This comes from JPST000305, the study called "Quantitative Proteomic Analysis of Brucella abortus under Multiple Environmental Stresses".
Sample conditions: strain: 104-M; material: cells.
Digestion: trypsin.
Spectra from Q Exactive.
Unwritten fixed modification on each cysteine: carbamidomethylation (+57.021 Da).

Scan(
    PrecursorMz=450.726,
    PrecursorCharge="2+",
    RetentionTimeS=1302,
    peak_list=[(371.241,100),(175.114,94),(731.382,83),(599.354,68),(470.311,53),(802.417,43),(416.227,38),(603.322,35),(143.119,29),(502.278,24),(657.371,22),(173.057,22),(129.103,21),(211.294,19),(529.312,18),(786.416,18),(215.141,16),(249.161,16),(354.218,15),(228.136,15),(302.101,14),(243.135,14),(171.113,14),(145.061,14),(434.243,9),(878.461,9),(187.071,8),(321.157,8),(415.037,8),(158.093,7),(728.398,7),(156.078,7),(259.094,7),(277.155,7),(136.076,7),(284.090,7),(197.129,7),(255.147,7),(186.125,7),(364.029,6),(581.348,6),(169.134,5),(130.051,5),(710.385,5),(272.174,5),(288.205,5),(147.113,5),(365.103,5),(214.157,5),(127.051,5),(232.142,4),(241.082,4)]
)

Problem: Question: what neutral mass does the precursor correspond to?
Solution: 899.437 Da, which is the difference m/z − 1.00728 multiplied by 2.

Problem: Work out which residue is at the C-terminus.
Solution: Residue: arginine (R).

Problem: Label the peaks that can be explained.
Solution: 371.241 -> y3 | 470.311 -> y4 | 599.354 -> y5 | 728.398 -> y6 | 173.057 -> b2 | 302.101 -> b3 | 158.093 -> y1-NH3 | 354.218 -> y3-NH3 | 581.348 -> y5-H2O | 710.385 -> y6-H2O | 284.090 -> b3-H2O | 145.061 -> a2

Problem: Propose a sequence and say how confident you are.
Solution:
* DGEEVPVR: firm, 99%

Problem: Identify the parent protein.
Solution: 3,4-dihydroxy-2-butanone 4-phosphate synthase (ribB, Q2YMF7), residues 247 to 254.